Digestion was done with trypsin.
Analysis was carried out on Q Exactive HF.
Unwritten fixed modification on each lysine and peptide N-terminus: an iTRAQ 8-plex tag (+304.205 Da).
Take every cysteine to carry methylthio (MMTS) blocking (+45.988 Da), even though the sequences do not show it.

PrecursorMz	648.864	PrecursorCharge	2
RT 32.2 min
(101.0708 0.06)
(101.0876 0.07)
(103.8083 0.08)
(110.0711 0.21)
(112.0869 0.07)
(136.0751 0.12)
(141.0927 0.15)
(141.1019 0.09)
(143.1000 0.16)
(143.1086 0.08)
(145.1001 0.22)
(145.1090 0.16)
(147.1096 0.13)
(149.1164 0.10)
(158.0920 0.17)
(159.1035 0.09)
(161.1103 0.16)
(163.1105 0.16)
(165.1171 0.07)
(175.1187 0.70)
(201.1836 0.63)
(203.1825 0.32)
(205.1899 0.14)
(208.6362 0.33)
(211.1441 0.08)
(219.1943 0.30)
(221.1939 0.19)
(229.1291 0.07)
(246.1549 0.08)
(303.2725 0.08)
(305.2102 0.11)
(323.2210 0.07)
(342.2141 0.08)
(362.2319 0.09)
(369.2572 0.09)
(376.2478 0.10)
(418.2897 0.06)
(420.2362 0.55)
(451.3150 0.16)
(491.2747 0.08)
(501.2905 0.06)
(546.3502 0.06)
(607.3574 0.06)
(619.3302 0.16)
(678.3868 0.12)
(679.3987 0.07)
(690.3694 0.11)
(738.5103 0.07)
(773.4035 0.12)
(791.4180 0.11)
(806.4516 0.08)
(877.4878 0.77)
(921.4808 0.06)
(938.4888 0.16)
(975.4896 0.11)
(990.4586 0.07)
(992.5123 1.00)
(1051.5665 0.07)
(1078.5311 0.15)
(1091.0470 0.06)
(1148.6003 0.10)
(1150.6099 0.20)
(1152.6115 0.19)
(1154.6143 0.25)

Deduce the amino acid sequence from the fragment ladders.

The 2+ precursor ion, m/z 648.864, has neutral mass 1295.713 Da.

y-ion series, C-terminus onward, starting at 19.018 (water plus a proton):
y1 175.1187: +156.1009 = R
y2 246.1549: +71.0362 = A
y? 607.3574: +361.2025 = an unread stretch
y? 678.3868: +71.0294 = A
y? 806.4516: +128.0648 = Q
y? 877.4878: +71.0362 = A
Between the last y ion and the whole peptide (MH+): 419.23 = D with the terminal +304.21

b ladder, starting at 1.007 for a proton, read from the N-terminus:
b1 420.2362: +419.2289 = D with the terminal +304.21
b2 491.2747: +71.0385 = A
b3 619.3302: +128.0555 = Q
b4 690.3694: +71.0392 = A
b5 791.4180: +101.0486 = T
b6 938.4888: +147.0708 = F
b7 1051.5665: +113.0777 = L/I
From the end of the b ladder to the whole peptide (MH+, less water): 227.14 = possibly A + R, or L/I + N, or Q + V

The peptide in the match is DAQATFLAR, at 1295.714 Da by calculation. These steps cannot tell L from I.

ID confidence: 99%
Fragment annotation:
101.0708,Q immonium
112.0869,R-NH3 immonium
158.0920,y1-NH3+
175.1187,y1+
229.1291,y2-NH3+
246.1549,y2+
305.2102,intact tag
342.2141,y3-NH3+
420.2362,b1+
491.2747,b2+
607.3574,y5+
619.3302,b3+
678.3868,y6+
690.3694,b4+
773.4035,b5-H2O+
791.4180,b5+
806.4516,y7+
877.4878,y8+
938.4888,b6+
1051.5665,b7+